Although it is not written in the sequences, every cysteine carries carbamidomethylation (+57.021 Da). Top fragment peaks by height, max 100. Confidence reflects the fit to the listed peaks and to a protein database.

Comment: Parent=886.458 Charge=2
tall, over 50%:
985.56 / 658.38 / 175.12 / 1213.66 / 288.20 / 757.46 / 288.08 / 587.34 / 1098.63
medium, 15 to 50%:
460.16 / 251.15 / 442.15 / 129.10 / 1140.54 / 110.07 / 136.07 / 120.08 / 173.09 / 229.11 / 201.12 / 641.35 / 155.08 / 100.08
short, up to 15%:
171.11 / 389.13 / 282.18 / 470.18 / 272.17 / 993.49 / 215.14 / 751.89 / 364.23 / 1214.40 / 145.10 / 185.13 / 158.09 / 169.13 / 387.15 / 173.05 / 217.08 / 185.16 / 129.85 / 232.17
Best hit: ATDGDVDLVEVAGLEIR
Probability: 0.90
Competing matches: none
Modified residues: none
Calculated monoisotopic mass: 1770.9000 Da
Matched intensity: 74%
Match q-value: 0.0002
Protein match: Lipoprotein oligopeptide binding protein (SCO1655, Q9RJ53)
Position in protein: 273-289
Taxon: Streptomyces coelicolor
Precursor neutral mass: 1770.901 Da
Order not fixed by the main ion series: A1-T2, D3-D5, V9-E10, G13-E15
Explained peaks: 145.10 a2, 155.08 b2-H2O, 158.09 y1-NH3, 171.11 int(VA), 173.05 int(DG), 173.09 b2, 175.12 y1, 201.12 int(DL-CO), 217.08 int(TD), 229.11 int(DL), 288.08 int(DGD), 288.20 y2, 387.15 int(DGDV), 389.13 int(TDGD), 442.15 b5-H2O, 460.16 b5, 587.34 y5, 641.35 y6-NH3, 658.38 y6, 757.46 y7, 985.56 y9, 1098.63 y10, 1213.66 y11

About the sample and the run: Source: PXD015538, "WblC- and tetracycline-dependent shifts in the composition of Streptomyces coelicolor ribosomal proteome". Source organism: Streptomyces coelicolor A3(2). The study tests whether the antibiotic-responsive transcription factor WblC (WhiB7) changes the protein composition of ribosomes during tetracycline stress in Streptomyces coelicolor. 70S ribosome fractions from untreated wild type, tetracycline-treated wild type and tetracycline-treated ΔwblC cells were compared by label-free quantitative proteomics. The proteins were cleaved with trypsin. The fragmentation method was HCD, and the measurements were made on Q Exactive.